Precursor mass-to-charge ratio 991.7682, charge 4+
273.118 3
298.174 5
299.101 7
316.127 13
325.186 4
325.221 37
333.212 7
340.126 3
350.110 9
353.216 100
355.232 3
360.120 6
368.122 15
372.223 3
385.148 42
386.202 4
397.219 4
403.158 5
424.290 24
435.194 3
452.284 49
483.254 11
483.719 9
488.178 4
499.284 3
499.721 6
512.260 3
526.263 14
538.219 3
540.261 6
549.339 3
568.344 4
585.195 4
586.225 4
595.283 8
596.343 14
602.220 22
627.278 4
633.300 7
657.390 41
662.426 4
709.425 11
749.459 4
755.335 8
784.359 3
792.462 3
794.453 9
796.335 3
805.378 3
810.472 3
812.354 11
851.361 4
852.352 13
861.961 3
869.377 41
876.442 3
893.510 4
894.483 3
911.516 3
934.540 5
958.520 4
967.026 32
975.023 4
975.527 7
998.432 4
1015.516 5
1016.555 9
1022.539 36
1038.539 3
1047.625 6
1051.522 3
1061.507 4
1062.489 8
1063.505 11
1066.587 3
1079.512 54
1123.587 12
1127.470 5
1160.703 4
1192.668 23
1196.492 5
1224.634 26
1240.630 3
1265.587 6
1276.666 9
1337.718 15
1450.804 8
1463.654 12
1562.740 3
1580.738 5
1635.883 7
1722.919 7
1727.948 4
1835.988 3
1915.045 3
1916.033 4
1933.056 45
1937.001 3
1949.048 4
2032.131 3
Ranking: {"GPIPM(ox)DGANPIWESVPGVVVPLSGQLITTPMHPNISVK": "firm"}
PTMs: oxidation on M5
Elemental formula: C179H287N45O52S2
Calculated monoisotopic mass: 3963.0638 Da
Share of listed intensity explained: 71%
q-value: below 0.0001
Source protein: Putative Nitrite oxidoreductase, membrane subunit (NITMOv2_3624, A0A0K2GGE5)
Location: 48-85
Species: Nitrospira moscoviensis
Stretches of unproven order: G1-D6, G7-A8, P10-I11, E13-V15, P16-V19, G24-Q25, P30-M31, P33-I35, S36-K38
Peak identities:
* 273.12 = internal-SGQ
* 298.17 = internal-PLS
* 316.13 = internal-WE
* 325.19 = internal-NPI
* 333.21 = y3
* 353.22 = internal-VPGV
* 355.23 = internal-QLI
* 360.12 = internal-PM(ox)D
* 385.15 = internal-WES-H2O
* 386.20 = internal-LSGQ
* 397.22 = internal-PIW
* 403.16 = internal-WES
* 452.28 = internal-PGVVV
* 483.25 = internal-PLSGQ
* 488.18 = internal-PM(ox)DGA
* 526.26 = internal-PIWE
* 549.34 = internal-PGVVVP
* 602.22 = internal-PM(ox)DGAN
* 627.28 = b6
* 657.39 = y6
* 755.34 = b8
* 794.45 = y7
* 805.38 = b9-CH4SO
* 851.36 = b9-H2O
* 852.35 = b9-NH3
* 861.96 = y16++
* 869.38 = b9
* 958.52 = y18-NH3++
* 967.03 = y18++
* 1015.52 = b11-CH4SO
* 1016.56 = y19++
* 1022.54 = y9
* 1051.52 = a11
* 1061.51 = b11-H2O
* 1062.49 = b11-NH3
* 1079.51 = b11
* 1123.59 = y10
* 1192.67 = y23++
* 1224.63 = y11
* 1265.59 = b12
* 1337.72 = y12
* 1450.80 = y13
* 1463.65 = b14-H2O
* 1580.74 = b15
* 1635.88 = y15
* 1722.92 = y16
* 1835.99 = y17
* 1915.05 = y18-H2O
* 1916.03 = y18-NH3
* 1933.06 = y18
* 2032.13 = y19

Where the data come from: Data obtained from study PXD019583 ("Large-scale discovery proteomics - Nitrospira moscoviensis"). Origin (species): Nitrospira moscoviensis. The digest was prepared with trypsin. Spectra from Q Exactive.